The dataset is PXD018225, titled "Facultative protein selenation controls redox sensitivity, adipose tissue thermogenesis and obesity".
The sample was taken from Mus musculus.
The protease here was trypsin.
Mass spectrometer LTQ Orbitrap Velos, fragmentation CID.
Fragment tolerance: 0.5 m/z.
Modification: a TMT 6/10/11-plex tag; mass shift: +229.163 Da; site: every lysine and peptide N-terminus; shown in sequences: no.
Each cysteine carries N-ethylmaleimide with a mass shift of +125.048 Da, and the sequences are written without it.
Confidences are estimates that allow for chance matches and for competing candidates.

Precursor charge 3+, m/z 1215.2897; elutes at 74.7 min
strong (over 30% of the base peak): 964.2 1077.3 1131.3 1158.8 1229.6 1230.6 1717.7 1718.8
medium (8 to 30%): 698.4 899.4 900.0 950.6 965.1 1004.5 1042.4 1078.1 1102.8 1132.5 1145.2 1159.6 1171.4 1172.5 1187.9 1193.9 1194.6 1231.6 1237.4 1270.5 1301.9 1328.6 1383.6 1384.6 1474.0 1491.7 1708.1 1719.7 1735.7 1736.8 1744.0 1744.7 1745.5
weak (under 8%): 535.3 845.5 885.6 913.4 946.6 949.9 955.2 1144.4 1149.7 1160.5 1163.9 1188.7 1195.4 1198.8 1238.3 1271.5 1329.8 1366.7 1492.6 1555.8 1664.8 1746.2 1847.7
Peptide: SSMYSQEEVLGKEPEYVPWTATSGPSGIR (very high)
Modifications: only the fixed ones | Elemental formula: C156[13C]8H253N37[15N]2O52S | Precursor error: +5.2 ppm | Matched intensity: 68% | Bonds covered: 17 of 28 | Protein's organism: Mus musculus | Residues whose order the peaks leave open: S1-M3, S5-Q6, P14-E15, A21-I28
Explained peaks: 964.2 = b13++ | 1229.6 = y12 | 1158.8 = b16++ | 1718.8 = y16 iso1 | 1230.6 = y12 iso1 | 1077.3 = b15++ | 1717.7 = y16 | 1131.3 = y19++ | 1383.6 = b10 | 1187.9 = y20++ | 1474.0 = y25++ | 899.4 = b12++ | 1171.4 = b8 | 1237.4 = y21++ | 1328.6 = y13 | 1132.5 = y11 | 1270.5 = b9 | 1042.4 = b7 | 1735.7 = b28++ | 1172.5 = b8 iso1 | 1384.6 = b10 iso1 | 1491.7 = y14 | 1301.9 = y22++ | 698.4 = b4 | 1102.8 = y18++ | 1329.8 = y13 iso1 | 1271.5 = b9 iso1 | 946.6 = y10 | 1492.6 = y14 iso1 | 1149.7 = b16-H2O++ | 845.5 = y9 | 913.4 = b6 | 535.3 = b3